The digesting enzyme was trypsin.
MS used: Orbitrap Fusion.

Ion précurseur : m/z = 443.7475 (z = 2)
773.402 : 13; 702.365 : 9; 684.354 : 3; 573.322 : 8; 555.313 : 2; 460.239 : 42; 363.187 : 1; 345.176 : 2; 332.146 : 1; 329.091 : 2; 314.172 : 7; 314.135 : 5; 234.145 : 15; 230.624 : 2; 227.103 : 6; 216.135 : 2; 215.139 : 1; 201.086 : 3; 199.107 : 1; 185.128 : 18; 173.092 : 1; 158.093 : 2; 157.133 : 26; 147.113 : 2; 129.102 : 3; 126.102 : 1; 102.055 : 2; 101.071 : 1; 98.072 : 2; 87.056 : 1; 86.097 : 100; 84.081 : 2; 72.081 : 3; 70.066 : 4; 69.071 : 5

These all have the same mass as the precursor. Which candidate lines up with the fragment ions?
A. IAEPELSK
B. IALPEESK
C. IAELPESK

It is C, IAELPESK. Counting the matched b and y ions gives 7 for A, 6 for B and 10 for C.

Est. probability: 0.99
Ions assigned: 70.066 = imm. P | 84.081 = imm. K-NH3 | 86.097 = imm. L/I | 102.055 = imm. E | 129.102 = y1-H2O | 147.113 = y1 | 157.133 = a2 | 173.092 = int. AE-CO | 185.128 = b2 | 199.107 = int. PE-CO | 201.086 = int. AE | 216.135 = y2-H2O | 227.103 = int. PE | 230.624 = y4++ | 234.145 = y2 | 314.135 = int. PES | 314.172 = b3 | 345.176 = y3-H2O | 363.187 = y3 | 460.239 = y4 | 555.313 = y5-H2O | 573.322 = y5 | 684.354 = y6-H2O | 702.365 = y6 | 773.402 = y7